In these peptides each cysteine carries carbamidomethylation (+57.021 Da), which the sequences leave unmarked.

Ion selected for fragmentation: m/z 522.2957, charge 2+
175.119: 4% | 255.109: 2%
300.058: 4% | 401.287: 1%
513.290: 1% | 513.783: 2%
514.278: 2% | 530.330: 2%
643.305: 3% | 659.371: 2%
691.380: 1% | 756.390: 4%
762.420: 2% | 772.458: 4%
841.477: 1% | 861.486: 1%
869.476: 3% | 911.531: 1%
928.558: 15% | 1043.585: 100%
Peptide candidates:
* DRLEELIR, 99%
Modifications: none
Molecular formula: C44H78N14O15
Share of listed intensity explained: 93%
Bonds covered: 7 of 7
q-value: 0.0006
Neutral mass: 1042.577 Da
Peak assignments:
m/z 175.119: y1
m/z 255.109: b2-NH3
m/z 401.287: y3
m/z 513.290: precursor-H2O 2+
m/z 513.783: precursor-NH3 2+
m/z 530.330: y4
m/z 643.305: b5
m/z 659.371: y5
m/z 756.390: b6
m/z 772.458: y6
m/z 841.477: a7
m/z 869.476: b7
m/z 911.531: y7-NH3
m/z 928.558: y7
m/z 1043.585: precursor

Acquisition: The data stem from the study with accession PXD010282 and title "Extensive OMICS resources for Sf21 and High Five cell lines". The study's record names Spodoptera frugiperda and Trichoplusia ni. The sample: strain: High Five; material: cells; extract: tryptic peptides, high pH reversed-phase prefractionated; method: MaxQuant Andromeda peak list, HCD FTMS. The protease used was trypsin. The software merged each recognised isotope cluster into one peak at charge 1.